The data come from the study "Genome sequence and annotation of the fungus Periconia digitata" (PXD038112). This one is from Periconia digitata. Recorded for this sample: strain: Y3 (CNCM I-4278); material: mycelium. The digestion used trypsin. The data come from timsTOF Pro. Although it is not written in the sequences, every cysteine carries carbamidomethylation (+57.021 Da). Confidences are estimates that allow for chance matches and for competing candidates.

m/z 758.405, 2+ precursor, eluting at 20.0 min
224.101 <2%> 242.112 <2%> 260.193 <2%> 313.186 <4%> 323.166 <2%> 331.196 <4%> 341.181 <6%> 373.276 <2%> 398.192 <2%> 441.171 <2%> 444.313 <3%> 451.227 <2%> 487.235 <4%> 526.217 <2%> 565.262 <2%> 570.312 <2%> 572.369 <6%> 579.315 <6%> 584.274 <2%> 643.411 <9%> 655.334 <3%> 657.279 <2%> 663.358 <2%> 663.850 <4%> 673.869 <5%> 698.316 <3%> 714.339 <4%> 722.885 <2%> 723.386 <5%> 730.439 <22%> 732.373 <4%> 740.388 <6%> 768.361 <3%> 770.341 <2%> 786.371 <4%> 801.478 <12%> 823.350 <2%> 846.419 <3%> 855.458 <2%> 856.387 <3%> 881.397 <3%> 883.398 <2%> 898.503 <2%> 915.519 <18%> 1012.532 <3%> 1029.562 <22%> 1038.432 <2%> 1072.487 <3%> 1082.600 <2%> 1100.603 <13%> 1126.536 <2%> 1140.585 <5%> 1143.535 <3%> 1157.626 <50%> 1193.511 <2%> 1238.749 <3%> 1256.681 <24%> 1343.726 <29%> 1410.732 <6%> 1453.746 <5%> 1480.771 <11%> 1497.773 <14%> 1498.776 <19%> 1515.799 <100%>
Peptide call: ATSVGANNASAQALLK [99%]
Monoisotopic mass: 1514.8053 Da
Intensity explained: 75%
Protein: Proteasome subunit alpha type (PDIGIT_LOCUS4998, A0A9W4U9R2)
Peak assignments: b3-H2O (242.112); y2 (260.193); internal QAL (313.186); b4-H2O (341.181); y3 (373.276); y4 (444.313); y12-H2O++ (570.312); y5 (572.369); y12++ (579.315); b7-NH3 (584.274); y6 (643.411); y14-H2O++ (663.358); y14-NH3++ (663.850); b8-NH3 (698.316); y15++ (722.885); y7 (730.439); b9-H2O (768.361); b9 (786.371); y8 (801.478); b10-NH3 (856.387); y9-NH3 (898.503); y9 (915.519); y10-NH3 (1012.532); y10 (1029.562); b12 (1072.487); y11-H2O (1082.600); y11 (1100.603); y12-NH3 (1140.585); b13 (1143.535); y12 (1157.626); y13 (1256.681); y14 (1343.726); parent (1515.799)